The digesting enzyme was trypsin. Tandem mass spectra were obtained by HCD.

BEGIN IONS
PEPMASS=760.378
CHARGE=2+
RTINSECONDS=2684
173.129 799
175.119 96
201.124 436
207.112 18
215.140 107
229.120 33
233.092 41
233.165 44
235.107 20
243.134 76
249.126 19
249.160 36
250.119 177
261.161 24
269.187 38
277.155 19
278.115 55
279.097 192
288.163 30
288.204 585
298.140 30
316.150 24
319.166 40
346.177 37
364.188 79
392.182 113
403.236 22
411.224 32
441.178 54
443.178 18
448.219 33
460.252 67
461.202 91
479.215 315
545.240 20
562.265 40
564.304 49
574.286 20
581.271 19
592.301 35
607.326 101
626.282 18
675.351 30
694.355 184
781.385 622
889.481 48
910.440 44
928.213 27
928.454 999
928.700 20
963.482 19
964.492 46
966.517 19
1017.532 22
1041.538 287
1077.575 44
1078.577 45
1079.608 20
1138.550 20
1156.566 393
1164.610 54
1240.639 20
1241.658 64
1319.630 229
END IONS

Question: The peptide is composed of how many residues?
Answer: A total of 13 residues.

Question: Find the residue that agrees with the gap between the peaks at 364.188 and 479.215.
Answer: The step is 115.027; aspartate (D) has residue mass 115.027 and matches it.

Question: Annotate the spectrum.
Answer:
| m/z | ion |
|---|---|
| 175.119 | y1 |
| 288.204 | y2 |
| 460.252 | y4 |
| 607.326 | y5 |
| 694.355 | y6 |
| 781.385 | y7 |
| 928.454 | y8 |
| 1041.538 | y9 |
| 1156.566 | y10 |
| 1319.630 | y11 |
| 201.124 | b2 |
| 364.188 | b3 |
| 479.215 | b4 |
| 592.301 | b5 |
| 910.440 | y8-H2O |
| 1138.550 | y10-H2O |
| 346.177 | b3-H2O |
| 461.202 | b4-H2O |
| 574.286 | b5-H2O |
| 173.129 | a2 |
| 564.304 | a5 |
| 207.112 | internal FS-CO |
| 229.120 | internal DI |
| 233.165 | internal IF-CO |
| 235.107 | internal FS |
| 249.160 | internal LY-CO |
| 261.161 | internal IF |
| 277.155 | internal LY |
| 279.097 | internal YD |
| 392.182 | internal LYD |

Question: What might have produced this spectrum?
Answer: {"SLYDIFSSFGDIR": "99%"}

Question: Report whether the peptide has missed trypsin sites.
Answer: None were missed.

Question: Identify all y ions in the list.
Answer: y1, y2, y4, y5, y6, y7, y8, y9, y10 and y11.

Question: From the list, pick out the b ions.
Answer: b2, b3, b4 and b5.